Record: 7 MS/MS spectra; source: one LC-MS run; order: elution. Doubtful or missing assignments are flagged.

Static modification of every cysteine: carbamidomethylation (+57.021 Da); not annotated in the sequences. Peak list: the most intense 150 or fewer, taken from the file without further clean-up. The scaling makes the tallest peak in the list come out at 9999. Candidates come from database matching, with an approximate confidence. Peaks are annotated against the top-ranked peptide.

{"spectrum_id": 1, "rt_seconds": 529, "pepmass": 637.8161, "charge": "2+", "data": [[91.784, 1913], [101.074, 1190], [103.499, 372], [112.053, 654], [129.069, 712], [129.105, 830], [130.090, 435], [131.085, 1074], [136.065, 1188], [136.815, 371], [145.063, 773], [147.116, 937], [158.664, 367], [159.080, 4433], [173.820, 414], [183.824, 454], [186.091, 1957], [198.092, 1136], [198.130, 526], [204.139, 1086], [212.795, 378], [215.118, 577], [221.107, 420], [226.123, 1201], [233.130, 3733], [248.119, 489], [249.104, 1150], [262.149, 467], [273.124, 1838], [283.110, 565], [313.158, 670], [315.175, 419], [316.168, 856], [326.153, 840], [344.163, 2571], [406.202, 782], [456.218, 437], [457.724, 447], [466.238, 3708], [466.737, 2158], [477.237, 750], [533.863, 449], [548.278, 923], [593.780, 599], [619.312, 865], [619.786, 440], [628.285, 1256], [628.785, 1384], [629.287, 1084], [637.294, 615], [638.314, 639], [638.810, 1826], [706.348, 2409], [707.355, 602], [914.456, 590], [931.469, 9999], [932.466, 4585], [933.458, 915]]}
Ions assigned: y2 = 262.149, y4 = 406.202, y5 = 477.237, y6 = 548.278
Hits:
  GAPQRESAASGSR as its M+1 isotope - fairly confident, 85%

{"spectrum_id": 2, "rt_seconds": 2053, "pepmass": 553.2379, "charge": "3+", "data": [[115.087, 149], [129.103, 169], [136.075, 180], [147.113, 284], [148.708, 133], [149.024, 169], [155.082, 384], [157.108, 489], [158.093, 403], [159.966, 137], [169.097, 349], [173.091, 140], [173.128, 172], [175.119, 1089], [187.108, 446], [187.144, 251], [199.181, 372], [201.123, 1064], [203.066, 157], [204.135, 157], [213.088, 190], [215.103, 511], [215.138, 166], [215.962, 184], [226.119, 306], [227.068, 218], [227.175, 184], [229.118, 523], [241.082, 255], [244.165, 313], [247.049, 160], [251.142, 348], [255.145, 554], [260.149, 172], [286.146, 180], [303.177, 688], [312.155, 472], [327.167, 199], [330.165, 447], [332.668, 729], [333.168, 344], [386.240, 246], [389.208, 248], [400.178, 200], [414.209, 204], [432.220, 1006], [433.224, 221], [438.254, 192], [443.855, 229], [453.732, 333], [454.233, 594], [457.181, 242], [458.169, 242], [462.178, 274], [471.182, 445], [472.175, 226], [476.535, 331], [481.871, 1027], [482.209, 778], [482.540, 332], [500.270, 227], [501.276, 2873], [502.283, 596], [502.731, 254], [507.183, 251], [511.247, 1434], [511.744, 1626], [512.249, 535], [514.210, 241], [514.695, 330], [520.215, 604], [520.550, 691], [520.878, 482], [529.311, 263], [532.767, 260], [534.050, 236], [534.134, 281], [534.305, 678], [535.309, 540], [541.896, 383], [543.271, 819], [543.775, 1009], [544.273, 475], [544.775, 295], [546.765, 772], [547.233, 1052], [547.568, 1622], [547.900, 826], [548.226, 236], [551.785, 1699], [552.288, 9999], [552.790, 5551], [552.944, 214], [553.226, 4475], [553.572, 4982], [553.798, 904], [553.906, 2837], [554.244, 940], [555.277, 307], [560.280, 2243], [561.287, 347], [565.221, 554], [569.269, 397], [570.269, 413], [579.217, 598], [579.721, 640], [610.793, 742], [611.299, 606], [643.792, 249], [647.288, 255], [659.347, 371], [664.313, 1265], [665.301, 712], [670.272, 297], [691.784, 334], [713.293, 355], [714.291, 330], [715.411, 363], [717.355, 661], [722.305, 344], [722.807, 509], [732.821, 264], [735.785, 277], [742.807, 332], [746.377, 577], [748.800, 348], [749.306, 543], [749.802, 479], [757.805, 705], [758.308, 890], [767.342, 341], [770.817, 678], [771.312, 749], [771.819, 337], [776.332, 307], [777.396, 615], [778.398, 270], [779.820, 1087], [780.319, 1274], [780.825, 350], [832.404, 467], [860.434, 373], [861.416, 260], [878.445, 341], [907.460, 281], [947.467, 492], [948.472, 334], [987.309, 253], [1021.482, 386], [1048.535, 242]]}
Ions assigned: y1 = 175.119, y4 = 501.276, y4++ = 251.142, y8++ = 471.182, y12+++ = 443.855, y13++ = 722.305, y13+++ = 481.871, y14++ = 779.820, y14+++ = 520.215, b2 = 215.103, y1-H2O = 157.108, y1-NH3 = 158.093, y8-H2O++ = 462.178, y13-H2O++ = 713.293, y14-H2O++ = 770.817, y14-NH3++ = 771.312, a2 = 187.108, prec-H2O+++ = 547.233, prec-NH3+++ = 547.568, internal PQT = 327.167, y13+++ iso1 = 482.209, y13+++ iso2 = 482.540, y4 iso1 = 502.283, y14+++ iso1 = 520.550, prec-NH3+++ iso1 = 547.900, y13++ iso1 = 722.807, y14-NH3++ iso1 = 771.819, y14++ iso1 = 780.319, y14++ iso2 = 780.825
Hits:
  VDNSSLTGESEPQTR + a calcium ion in place of two protons (+37.947 Da) (site open) - tentative, 40%

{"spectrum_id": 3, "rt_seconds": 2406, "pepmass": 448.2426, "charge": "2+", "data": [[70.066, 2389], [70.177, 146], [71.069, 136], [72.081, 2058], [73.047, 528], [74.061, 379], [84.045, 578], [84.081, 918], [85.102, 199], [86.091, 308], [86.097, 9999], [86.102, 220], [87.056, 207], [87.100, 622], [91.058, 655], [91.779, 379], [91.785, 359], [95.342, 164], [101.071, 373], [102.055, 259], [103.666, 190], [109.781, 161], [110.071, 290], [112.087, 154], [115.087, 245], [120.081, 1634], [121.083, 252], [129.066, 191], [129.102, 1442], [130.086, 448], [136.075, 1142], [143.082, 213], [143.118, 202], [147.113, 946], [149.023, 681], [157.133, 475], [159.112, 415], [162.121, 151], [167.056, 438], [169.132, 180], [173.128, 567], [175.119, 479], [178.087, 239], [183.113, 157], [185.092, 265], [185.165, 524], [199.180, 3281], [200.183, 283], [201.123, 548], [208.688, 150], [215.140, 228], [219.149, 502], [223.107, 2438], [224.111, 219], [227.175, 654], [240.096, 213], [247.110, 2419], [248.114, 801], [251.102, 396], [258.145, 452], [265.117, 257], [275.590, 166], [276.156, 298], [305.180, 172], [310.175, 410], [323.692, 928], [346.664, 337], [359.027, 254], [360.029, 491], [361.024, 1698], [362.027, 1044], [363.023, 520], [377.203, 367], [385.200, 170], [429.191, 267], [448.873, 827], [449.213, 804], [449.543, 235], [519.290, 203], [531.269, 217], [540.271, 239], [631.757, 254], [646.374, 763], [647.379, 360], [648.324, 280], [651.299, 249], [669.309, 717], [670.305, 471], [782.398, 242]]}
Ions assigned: y1 = 147.113, y2 = 276.156, y3 = 377.203, y4 = 540.271, y5 = 669.309, y6 = 782.398, b2 = 227.175, b4 = 519.290, y1-H2O = 129.102, y1-NH3 = 130.086, y2-H2O = 258.145, y5-H2O = 651.299, a2 = 199.180, imm(T) = 74.061, imm(E-H2O) = 84.045, imm(K-NH3) = 84.081, imm(L/I) = 86.097, imm(E) = 102.055, imm(Y) = 136.075, imm(L/I) iso1 = 87.100, a2 iso1 = 200.183
Hits:
  LLEYTEK - fairly confident, 90%

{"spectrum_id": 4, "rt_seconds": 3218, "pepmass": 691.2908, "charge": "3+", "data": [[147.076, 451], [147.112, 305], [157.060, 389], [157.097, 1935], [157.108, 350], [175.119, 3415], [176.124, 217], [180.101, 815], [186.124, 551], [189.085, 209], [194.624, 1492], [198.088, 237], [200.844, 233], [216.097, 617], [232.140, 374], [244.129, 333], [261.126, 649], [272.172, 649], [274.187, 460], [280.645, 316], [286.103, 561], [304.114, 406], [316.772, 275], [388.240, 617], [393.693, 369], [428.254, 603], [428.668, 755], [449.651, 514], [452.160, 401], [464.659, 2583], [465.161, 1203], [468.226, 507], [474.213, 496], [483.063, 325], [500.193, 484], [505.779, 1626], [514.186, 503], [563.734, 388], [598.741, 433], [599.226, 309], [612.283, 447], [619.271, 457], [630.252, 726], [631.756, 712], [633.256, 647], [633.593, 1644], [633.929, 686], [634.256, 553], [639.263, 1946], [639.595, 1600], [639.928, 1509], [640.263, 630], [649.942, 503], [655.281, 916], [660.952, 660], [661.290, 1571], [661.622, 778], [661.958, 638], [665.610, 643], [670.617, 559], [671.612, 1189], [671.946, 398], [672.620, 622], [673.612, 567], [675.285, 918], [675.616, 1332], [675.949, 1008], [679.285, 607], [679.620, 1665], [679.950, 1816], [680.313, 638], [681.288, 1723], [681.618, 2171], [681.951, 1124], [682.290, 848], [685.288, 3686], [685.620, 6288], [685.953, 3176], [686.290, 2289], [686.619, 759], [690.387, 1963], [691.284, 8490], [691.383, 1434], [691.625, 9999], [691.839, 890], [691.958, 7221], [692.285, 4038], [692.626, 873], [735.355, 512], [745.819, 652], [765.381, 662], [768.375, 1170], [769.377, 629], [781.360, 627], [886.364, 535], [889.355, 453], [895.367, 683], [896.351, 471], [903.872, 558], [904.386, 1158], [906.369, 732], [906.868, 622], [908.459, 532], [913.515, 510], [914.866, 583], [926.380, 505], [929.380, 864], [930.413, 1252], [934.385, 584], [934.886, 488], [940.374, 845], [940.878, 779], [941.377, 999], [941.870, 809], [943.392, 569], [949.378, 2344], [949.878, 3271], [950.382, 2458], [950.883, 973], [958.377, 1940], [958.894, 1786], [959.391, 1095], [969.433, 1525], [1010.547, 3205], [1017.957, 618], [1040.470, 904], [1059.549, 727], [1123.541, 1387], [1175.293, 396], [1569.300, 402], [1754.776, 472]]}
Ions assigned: y1 = 175.119, y3 = 388.240, y3++ = 194.624, y5++ = 280.645, y7++ = 393.693, y15++ = 886.364, y16++ = 914.866, y17++ = 958.377, y17+++ = 639.263, b2 = 157.097, b3 = 244.129, b18++ = 949.378, y1-H2O = 157.108, y7-H2O = 768.375, y8-NH3 = 929.380, y16-NH3++ = 906.369, y17-NH3++ = 949.878, b18-H2O++ = 940.374, prec-H2O+++ = 685.288, prec-NH3+++ = 685.620, y1 iso1 = 176.124, y17+++ iso1 = 639.595, y17+++ iso2 = 639.928, y17+++ iso3 = 640.263, prec-NH3+++ iso1 = 685.953, prec-NH3+++ iso2 = 686.290, prec-NH3+++ iso3 = 686.619, y7-H2O iso1 = 769.377, y16-NH3++ iso1 = 906.868, b18-H2O++ iso1 = 940.878, b18-H2O++ iso2 = 941.377, b18-H2O++ iso3 = 941.870, y17-NH3++ iso1 = 950.382, y17-NH3++ iso2 = 950.883
Hits:
  GVSGSCNIDVVCPEGDGRR, carrying a calcium ion in place of two protons (+37.947 Da) at an undetermined site - tentative, 40%

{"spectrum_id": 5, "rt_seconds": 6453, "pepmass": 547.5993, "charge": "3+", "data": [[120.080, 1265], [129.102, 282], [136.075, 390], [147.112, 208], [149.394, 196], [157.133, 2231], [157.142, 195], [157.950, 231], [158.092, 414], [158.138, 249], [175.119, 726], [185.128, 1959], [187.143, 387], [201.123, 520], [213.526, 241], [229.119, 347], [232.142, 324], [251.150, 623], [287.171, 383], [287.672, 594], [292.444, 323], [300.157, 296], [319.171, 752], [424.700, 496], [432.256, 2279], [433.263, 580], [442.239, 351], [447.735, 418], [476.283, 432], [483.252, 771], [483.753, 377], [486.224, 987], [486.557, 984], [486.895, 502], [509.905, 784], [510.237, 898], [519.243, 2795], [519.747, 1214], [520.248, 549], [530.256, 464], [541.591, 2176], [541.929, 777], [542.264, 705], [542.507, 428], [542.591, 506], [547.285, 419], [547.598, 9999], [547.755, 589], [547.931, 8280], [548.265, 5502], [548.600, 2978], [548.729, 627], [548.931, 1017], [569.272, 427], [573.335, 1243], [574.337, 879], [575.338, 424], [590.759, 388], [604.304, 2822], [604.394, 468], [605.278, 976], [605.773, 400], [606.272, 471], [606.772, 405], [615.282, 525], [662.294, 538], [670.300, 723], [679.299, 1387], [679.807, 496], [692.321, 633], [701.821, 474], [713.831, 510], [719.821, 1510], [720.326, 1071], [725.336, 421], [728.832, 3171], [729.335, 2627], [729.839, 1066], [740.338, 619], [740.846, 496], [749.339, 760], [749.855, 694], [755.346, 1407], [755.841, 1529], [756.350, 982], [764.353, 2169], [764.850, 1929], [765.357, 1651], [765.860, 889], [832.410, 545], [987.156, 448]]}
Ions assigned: y1 = 175.119, y2 = 232.142, y3 = 319.171, y4 = 432.256, y6 = 604.304, y8 = 832.410, y13++ = 679.299, y14++ = 728.832, y14+++ = 486.224, y15++ = 764.353, y15+++ = 509.905, b2 = 185.128, y1-NH3 = 158.092, y5-NH3 = 530.256, y14-H2O++ = 719.821, y15-H2O++ = 755.346, y15-NH3++ = 755.841, a2 = 157.133, prec-H2O+++ = 541.591, prec+++ = 547.598, internal LS = 201.123, internal LD = 229.119, y4 iso1 = 433.263, y14+++ iso1 = 486.557, y14+++ iso2 = 486.895, y15+++ iso1 = 510.237, prec-H2O+++ iso1 = 541.929, prec-H2O+++ iso2 = 542.264, prec+++ iso1 = 547.931, prec+++ iso2 = 548.265, prec+++ iso3 = 548.600, y13++ iso1 = 679.807, y14-H2O++ iso1 = 720.326, y14++ iso1 = 729.335, y14++ iso2 = 729.839, y15-NH3++ iso1 = 756.350, y15++ iso1 = 764.850, y15++ iso2 = 765.357, y15++ iso3 = 765.860
Hits:
  LAVEALSSLDGDLSGR + a calcium ion in place of two protons (+37.947 Da) (site open) - fairly confident, 90%

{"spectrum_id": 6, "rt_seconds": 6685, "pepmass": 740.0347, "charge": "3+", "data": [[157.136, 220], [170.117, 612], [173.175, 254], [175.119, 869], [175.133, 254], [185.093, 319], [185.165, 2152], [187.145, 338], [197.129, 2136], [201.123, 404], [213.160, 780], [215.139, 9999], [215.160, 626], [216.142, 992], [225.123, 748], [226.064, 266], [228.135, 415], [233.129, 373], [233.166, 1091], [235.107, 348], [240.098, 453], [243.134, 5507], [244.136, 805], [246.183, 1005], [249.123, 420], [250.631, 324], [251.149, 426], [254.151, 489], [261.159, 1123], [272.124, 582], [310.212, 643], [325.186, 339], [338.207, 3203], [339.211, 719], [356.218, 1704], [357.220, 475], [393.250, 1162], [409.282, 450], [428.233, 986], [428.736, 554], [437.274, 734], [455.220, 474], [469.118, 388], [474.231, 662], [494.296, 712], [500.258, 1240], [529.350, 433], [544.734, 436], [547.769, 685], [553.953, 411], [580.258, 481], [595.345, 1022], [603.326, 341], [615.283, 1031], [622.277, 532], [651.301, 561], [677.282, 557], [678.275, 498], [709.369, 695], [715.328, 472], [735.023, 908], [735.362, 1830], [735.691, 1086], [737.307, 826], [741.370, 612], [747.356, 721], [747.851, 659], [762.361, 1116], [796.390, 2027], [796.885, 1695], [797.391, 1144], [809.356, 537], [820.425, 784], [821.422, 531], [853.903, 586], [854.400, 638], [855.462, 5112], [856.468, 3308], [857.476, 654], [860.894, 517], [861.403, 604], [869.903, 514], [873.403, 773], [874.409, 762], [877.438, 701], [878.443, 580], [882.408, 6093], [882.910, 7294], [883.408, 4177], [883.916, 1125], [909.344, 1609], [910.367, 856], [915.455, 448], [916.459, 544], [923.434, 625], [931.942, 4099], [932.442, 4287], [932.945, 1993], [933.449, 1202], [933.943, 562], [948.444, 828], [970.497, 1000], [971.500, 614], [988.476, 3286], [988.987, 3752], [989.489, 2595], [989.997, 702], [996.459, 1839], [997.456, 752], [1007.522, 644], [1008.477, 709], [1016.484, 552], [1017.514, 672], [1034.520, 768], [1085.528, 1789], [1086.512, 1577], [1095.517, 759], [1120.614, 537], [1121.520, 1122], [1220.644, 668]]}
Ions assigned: y2 = 246.183, y3 = 393.250, y3++ = 197.129, y4 = 494.296, y5 = 595.345, y7 = 855.462, y7++ = 428.233, y8 = 970.497, y9 = 1085.528, y15++ = 853.903, y16++ = 882.408, y17++ = 931.942, y18++ = 988.476, b2 = 243.134, b3 = 356.218, b10 = 1034.520, y16-H2O++ = 873.403, y17-NH3++ = 923.434, b2-H2O = 225.123, b3-H2O = 338.207, b4-H2O = 437.274, b9-H2O = 915.455, a2 = 215.139, internal LV-CO = 185.165, internal TV = 201.123, internal LV = 213.160, internal TF = 249.123, a2 iso1 = 216.142, b2 iso1 = 244.136, b3-H2O iso1 = 339.211, b3 iso1 = 357.220, y7++ iso1 = 428.736, y15++ iso1 = 854.400, y7 iso1 = 856.468, y7 iso2 = 857.476, y16++ iso1 = 882.910, y16++ iso2 = 883.408, y16++ iso3 = 883.916, y17++ iso1 = 932.442, y17++ iso2 = 932.945, y17++ iso3 = 933.449, y8 iso1 = 971.500
Hits:
  EILVGDVGQTVDDPYTTFVK with a sodium ion in place of a proton (+21.982 Da) (unlocalised) - fairly confident, 90%

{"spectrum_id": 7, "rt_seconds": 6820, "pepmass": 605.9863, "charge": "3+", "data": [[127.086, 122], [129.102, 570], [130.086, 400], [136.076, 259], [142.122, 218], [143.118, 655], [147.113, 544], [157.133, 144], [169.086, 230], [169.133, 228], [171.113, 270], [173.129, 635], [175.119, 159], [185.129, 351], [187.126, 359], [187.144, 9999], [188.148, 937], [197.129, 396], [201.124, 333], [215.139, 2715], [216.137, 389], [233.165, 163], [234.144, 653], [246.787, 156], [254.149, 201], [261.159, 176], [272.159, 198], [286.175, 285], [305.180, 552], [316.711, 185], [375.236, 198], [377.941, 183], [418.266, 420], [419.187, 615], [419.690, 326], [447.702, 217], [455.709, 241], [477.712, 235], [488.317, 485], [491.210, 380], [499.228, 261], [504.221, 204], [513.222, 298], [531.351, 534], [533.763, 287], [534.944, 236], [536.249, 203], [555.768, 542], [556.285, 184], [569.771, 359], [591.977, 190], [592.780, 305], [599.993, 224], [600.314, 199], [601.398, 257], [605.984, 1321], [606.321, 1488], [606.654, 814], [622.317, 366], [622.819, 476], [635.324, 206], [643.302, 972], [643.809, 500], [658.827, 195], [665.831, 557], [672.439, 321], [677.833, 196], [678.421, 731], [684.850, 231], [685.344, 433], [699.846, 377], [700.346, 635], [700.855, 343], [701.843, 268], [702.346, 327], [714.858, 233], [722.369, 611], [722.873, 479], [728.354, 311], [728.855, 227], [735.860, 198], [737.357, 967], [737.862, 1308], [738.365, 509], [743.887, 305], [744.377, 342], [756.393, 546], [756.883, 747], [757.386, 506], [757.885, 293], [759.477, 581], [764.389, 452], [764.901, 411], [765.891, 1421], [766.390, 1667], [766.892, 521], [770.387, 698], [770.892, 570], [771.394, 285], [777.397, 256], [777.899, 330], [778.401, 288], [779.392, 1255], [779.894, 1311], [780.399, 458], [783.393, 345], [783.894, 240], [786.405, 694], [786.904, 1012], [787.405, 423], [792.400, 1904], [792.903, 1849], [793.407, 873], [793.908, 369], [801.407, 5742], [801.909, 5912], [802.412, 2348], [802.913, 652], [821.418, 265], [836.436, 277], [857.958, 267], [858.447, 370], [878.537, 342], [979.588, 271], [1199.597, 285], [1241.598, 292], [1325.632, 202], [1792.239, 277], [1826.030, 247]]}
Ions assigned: y1 = 147.113, y2 = 234.144, y3 = 305.180, y4 = 418.266, y5 = 531.351, y6 = 678.421, y8 = 878.537, y9 = 979.588, y11++ = 622.317, y12++ = 665.831, y13++ = 722.369, y14++ = 765.891, y15++ = 801.407, y16++ = 857.958, b2 = 215.139, b3 = 286.175, y1-H2O = 129.102, y1-NH3 = 130.086, y2-H2O = 216.137, y4-NH3++ = 201.124, y14-H2O++ = 756.883, y15-H2O++ = 792.400, b2-H2O = 197.129, a2 = 187.144, prec-NH3+++ = 600.314, prec+++ = 605.984, internal LA-CO = 157.133, internal LA = 185.129, internal LF-CO = 233.165, internal LAS-H2O = 254.149, internal LF = 261.159, internal LAS = 272.159, a2 iso1 = 188.148, prec+++ iso1 = 606.321, prec+++ iso2 = 606.654, y11++ iso1 = 622.819, y13++ iso1 = 722.873, y14-H2O++ iso1 = 757.386, y14-H2O++ iso2 = 757.885, y14++ iso1 = 766.390, y14++ iso2 = 766.892, y15-H2O++ iso1 = 792.903, y15-H2O++ iso2 = 793.407, y15-H2O++ iso3 = 793.908, y15++ iso1 = 801.909, y15++ iso2 = 802.412, y15++ iso3 = 802.913
Hits:
  TLASLSPETSLFIIASK with a calcium ion in place of two protons (+37.947 Da) (unlocalised) - fairly confident, 90%

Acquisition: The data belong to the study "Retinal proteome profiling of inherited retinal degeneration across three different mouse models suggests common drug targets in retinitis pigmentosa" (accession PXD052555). This sample is of Mus musculus origin. Conditions of this sample: material: retina; genotype: wild type; health: healthy; time: postnatal day 38; setting: dark rearing to postnatal day 28, then cyclic light rearing for 9 days; sex: male. The peptides come from proteins digested with trypsin. Spectra were acquired by HCD fragmentation; the instrument was Q Exactive.